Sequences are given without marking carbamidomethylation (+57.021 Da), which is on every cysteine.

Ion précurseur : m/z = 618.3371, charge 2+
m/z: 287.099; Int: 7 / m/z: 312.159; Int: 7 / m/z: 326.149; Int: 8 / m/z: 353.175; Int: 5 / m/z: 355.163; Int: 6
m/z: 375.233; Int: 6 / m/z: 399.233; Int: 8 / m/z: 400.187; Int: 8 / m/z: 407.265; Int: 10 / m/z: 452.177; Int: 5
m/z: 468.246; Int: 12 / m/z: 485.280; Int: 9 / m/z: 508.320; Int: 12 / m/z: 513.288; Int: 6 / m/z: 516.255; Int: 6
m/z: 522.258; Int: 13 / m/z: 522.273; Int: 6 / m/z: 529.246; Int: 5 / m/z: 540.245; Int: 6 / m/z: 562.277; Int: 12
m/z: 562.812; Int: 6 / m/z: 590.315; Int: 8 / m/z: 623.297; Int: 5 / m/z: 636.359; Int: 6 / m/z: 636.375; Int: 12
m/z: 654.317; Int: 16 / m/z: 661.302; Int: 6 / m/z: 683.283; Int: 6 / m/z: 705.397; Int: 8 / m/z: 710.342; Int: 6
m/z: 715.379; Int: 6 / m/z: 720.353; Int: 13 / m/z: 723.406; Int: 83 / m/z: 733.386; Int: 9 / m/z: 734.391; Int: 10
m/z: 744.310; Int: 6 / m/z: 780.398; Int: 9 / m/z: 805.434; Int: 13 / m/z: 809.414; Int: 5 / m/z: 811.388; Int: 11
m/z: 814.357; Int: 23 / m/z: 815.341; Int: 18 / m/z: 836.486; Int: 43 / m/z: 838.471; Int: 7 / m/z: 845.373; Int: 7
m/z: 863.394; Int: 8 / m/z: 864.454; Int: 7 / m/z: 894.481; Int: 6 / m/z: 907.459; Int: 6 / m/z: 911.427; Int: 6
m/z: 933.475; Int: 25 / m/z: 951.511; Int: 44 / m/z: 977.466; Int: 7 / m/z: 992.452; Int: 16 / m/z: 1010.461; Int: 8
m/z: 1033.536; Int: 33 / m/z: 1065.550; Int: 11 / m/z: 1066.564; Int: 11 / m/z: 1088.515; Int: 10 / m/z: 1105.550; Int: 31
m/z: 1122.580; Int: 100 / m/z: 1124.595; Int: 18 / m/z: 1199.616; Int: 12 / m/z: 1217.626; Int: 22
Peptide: IGNDLSQTFLK
Probability: 99%
Calculated monoisotopic mass: 1234.6558 Da; Backbone bonds with an ion: 8 of 10; Measured neutral mass: 1234.660 Da; Order taken from the database: F9-K11
Fragment annotation: int GND at 287.099 | b(4) at 400.187 | y(3) at 407.265 | y(4) at 508.320 | y(5) at 636.375 | y(6)-H2O at 705.397 | b(7)-H2O at 710.342 | y(6) at 723.406 | b(8)-H2O at 811.388 | y(7) at 836.486 | y(8) at 951.511 | y(9) at 1065.550 | y(10)-NH3 at 1105.550 | y(10) at 1122.580

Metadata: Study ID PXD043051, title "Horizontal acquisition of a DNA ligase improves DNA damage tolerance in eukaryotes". The sample comes from Adineta vaga. Conditions of this sample: material: whole animal soluble protein extract. Protein digestion was performed with trypsin. Spectra from timsTOF Pro.